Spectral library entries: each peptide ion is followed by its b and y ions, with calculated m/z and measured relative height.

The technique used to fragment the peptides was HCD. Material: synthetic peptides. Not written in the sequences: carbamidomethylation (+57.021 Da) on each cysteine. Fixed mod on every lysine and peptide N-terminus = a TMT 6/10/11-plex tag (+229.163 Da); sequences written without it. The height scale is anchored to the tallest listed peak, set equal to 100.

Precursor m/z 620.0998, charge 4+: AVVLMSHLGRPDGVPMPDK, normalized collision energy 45
294.681 12% = y3 2+
301.207 36% = b1
376.276 100% = y1
400.276 53% = b2
464.278 5% = b11 3+
484.283 6% = b7 2+
491.303 42% = y2
499.344 67% = b3
502.620 3% = b12 3+
521.627 2% = b13 3+
540.826 2% = b8 2+
569.336 3% = b9 2+
588.355 79% = y3
612.428 48% = b4
647.387 6% = b10 2+
699.374 2% = y11 2+
719.396 7% = y4
743.469 17% = b5
753.427 18% = b12 2+
781.937 14% = b13 2+
816.449 8% = y5
830.501 16% = b6

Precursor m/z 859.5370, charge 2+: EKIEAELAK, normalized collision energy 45
359.213 60% = b1
376.276 59% = y1
447.313 38% = y2
479.802 18% = b4 2+
515.321 8% = b5 2+
579.842 10% = b6 2+
636.384 3% = b7 2+
689.440 17% = y4
716.471 100% = b2
760.477 21% = y5
829.555 31% = b3
889.519 11% = y6
958.597 71% = b4
1029.635 36% = b5
1158.677 57% = b6
1271.761 15% = b7
1342.798 5% = b8

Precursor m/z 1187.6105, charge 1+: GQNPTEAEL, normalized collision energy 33
287.192 9% = b1
415.250 38% = b2
529.293 100% = b3
626.346 9% = b4
659.325 10% = y6
727.394 16% = b5
856.436 60% = b6
927.473 38% = b7
1056.516 36% = b8

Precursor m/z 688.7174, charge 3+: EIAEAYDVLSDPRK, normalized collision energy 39
315.218 100% = y3 2+
359.213 8% = b1
376.276 7% = y1
472.297 9% = b2
522.324 3% = y7 2+
543.334 3% = b3
629.430 7% = y3
672.377 5% = b4
743.414 4% = b5
906.477 1% = b6
1021.504 5% = b7
1120.572 1% = b8
1435.715 1% = b11

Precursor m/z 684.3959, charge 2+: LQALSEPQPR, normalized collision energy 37
175.119 21% = y1
272.172 21% = y2
343.254 34% = b1
471.313 25% = b2
497.283 100% = y4
542.350 28% = b3
626.326 7% = y5
655.434 30% = b4
713.358 10% = y6
742.466 20% = b5
826.442 11% = y7
871.509 55% = b6
897.479 12% = y8
1025.537 23% = y9
1096.620 9% = b8

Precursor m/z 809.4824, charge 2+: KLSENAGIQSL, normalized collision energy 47
132.102 24% = y1
219.134 12% = y2
515.818 100% = b5 2+
551.337 27% = b6 2+
579.848 30% = b7 2+
587.428 28% = b1
636.390 1% = b8 2+
700.512 8% = b2
787.544 5% = b3
916.587 8% = b4
1030.630 15% = b5
1101.667 6% = b6
1158.688 8% = b7

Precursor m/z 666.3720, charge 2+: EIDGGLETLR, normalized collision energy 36
175.119 64% = y1
288.203 3% = y2
359.213 62% = b1
389.251 28% = y3
472.297 15% = b2
587.324 71% = b3
644.345 23% = b4
688.399 4% = y6
701.367 43% = b5
745.420 100% = y7
814.451 36% = b6
860.447 22% = y8
943.493 50% = b7
973.531 36% = y9
1044.541 23% = b8
1157.625 14% = b9

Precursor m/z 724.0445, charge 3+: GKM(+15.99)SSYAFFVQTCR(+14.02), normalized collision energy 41
189.135 100% = y1
287.192 26% = b1
322.728 16% = b2 2+
349.165 24% = y2
439.762 6% = b4 2+
450.213 27% = y3
483.278 12% = b5 2+
564.810 29% = b6 2+
578.271 50% = y4
600.328 73% = b7 2+
603.292 6% = y9 2+
644.450 5% = b2
673.863 47% = b8 2+
677.340 50% = y5
747.397 22% = b9 2+
824.408 63% = y6
971.477 50% = y7
1042.514 42% = y8
1128.612 7% = b6
1205.577 23% = y9
1292.609 33% = y10
1379.641 21% = y11

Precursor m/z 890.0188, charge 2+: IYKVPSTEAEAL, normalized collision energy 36
132.102 11% = y1
203.139 12% = y2
332.182 1% = y3
343.254 38% = b1
506.318 14% = b2
573.868 23% = b6 2+
624.392 22% = b7 2+
688.913 100% = b8 2+
724.432 62% = b9 2+
788.953 76% = b10 2+
817.394 4% = y8
824.472 20% = b11 2+
863.576 22% = b3
962.644 19% = b4
1146.729 1% = b6
1247.776 1% = b7
1273.720 1% = y10
1376.819 2% = b8
1436.783 2% = y11

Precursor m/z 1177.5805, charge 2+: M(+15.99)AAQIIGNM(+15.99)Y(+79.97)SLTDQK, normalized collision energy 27
376.276 36% = y1
377.206 12% = b1
448.243 11% = b2
504.334 100% = y2
519.280 21% = b3
619.361 14% = y3
647.338 25% = b4
720.409 16% = y4
760.422 44% = b5
833.493 7% = y5
873.507 54% = b6
920.525 11% = y6
930.528 12% = b7
1044.571 11% = b8
1163.555 7% = y7
1310.590 8% = y8
1424.633 7% = y9
1481.654 44% = y10
1594.739 18% = y11
1707.823 10% = y12
1850.827 12% = b14

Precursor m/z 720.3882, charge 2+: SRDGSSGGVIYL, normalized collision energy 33
132.102 2% = y1
295.165 33% = y2
408.249 2% = y3
410.212 1% = b6 2+
438.722 1% = b7 2+
467.233 9% = b8 2+
516.767 63% = b9 2+
573.309 100% = b10 2+
588.330 6% = b3
654.841 47% = b11 2+
933.459 5% = b8
1032.527 20% = b9
1145.611 18% = b10